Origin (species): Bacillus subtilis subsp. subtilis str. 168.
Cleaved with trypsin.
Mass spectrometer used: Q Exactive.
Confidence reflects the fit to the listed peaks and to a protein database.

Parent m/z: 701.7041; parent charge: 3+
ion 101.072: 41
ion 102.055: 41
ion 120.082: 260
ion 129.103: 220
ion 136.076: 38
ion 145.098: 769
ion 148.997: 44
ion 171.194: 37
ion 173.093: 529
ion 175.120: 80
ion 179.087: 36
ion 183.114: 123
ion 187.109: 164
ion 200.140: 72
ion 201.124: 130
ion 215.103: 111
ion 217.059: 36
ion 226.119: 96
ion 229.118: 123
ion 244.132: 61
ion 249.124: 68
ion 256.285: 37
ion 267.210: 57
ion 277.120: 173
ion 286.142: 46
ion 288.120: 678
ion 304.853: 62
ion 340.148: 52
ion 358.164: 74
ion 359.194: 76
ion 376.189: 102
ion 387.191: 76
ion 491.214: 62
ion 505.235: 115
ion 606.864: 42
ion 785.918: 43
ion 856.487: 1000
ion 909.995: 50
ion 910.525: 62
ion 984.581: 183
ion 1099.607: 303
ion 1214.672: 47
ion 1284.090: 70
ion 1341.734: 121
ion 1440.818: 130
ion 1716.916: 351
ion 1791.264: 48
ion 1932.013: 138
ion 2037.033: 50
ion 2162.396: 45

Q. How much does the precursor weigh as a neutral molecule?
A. By the relation M = (m/z − 1.00728) × 3, M is 2102.090 Da.

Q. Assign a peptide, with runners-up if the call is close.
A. TADVFEVEIDKPSALEIAR (confidence 99%)

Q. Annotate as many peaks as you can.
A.
E immonium	102.055
F immonium	120.082
a2+	145.098
b2+	173.093
y1+	175.120
int. DV-CO	187.109
int. EV-CO	201.124
int. DV	215.103
int. EV	229.118
int. DK	244.132
int. FE-CO	249.124
int. FE	277.120
int. ADV	286.142
b3+	288.120
int. EVE-H2O	340.148
int. EVE	358.164
a4+	359.194
int. VFE	376.189
b4+	387.191
int. DVFE	491.214
y8+	856.487
y9+	984.581
y10+	1099.607
y12+	1341.734
y13+	1440.818
y15+	1716.916

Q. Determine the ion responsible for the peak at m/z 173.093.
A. m/z: 173.093 | Ion: b2+ | Description: the first 2 residues (TA), charge 1+

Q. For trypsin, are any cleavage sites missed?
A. Missed cleavages: none.